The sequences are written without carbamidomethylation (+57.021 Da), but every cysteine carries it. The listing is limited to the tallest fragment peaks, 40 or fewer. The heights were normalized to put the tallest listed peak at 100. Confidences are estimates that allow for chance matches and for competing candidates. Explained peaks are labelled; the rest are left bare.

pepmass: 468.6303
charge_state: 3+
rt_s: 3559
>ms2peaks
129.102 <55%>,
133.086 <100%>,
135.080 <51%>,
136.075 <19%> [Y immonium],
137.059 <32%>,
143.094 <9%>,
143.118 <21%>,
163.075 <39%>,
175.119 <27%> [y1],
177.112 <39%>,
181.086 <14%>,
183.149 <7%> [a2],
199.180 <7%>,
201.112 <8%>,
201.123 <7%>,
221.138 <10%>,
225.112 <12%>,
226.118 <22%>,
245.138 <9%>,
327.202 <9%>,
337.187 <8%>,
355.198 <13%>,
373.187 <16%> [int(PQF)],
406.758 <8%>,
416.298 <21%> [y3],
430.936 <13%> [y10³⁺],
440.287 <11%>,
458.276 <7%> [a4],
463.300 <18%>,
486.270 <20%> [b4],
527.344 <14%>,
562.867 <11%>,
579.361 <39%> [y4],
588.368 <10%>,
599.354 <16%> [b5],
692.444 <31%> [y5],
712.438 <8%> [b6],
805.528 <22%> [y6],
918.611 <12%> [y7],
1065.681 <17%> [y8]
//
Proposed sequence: LPQFIILYIKR
Estimated probability: 0.99
Lower-ranked matches: none close
PTMs: none | Formula: C70H114N16O14 | Calculated mass: 1402.8700 Da | Explained intensity: 34% | Bond coverage: 8 of 10 | Species: Drosophila melanogaster | Measured neutral mass: 1402.869 Da | Order not fixed by the main ion series: P2-Q3, I9-K10

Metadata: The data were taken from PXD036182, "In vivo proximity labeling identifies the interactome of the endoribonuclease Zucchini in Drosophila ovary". Material from Drosophila melanogaster was analysed. Digested with trypsin. The spectra come from Orbitrap Eclipse, and fragmentation was by HCD.